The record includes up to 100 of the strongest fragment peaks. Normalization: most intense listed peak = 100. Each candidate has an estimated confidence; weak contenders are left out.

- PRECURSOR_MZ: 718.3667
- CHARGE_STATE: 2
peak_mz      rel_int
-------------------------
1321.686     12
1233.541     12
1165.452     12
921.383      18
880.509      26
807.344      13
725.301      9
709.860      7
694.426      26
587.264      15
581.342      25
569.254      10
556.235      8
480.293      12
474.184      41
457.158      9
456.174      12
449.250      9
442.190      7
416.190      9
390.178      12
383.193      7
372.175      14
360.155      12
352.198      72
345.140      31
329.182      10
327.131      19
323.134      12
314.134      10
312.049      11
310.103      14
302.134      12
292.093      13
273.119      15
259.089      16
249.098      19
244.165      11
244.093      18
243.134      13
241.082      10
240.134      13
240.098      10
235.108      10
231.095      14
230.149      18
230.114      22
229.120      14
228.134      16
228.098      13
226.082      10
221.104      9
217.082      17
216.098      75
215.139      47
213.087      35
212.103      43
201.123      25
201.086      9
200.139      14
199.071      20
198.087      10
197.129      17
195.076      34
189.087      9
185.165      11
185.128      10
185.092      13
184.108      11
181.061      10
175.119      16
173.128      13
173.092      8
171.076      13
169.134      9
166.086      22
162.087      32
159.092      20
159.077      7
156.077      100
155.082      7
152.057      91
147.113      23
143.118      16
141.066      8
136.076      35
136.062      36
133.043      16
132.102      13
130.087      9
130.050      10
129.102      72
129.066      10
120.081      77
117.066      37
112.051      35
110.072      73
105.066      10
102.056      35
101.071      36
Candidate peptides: {"NPDTQWITKPVH": "99%"}
Matched intensity: 28%; Cleavages seen: 9 of 11; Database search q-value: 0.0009; From protein: Large ribosomal subunit protein eL15 (Rpl15, Q9CZM2); Location: 145-156; Specificity: one end was not made by the enzyme
Matched peaks:
156.077	y1
110.072	immonium H
352.198	y3
212.103	b2
101.071	immonium Q
195.076	b2-17
345.140	internal DTQ
880.509	y7
694.426	y6
581.342	y5
159.092	immonium W
327.131	b3
310.103	b3-17
480.293	y4
1321.686	y11
184.108	a2
314.134	internal PDT
556.235	b5
709.860	prec-17^2

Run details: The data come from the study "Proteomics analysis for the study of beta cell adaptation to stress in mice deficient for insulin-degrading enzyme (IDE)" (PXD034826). Sample: Mus musculus. Experimental condition: strain: NOD; material: pancreatic islets. The digesting enzyme was trypsin. MS/MS acquired on timsTOF. Processing: isotope clusters collapsed and converted to charge 1; other peaks left as measured.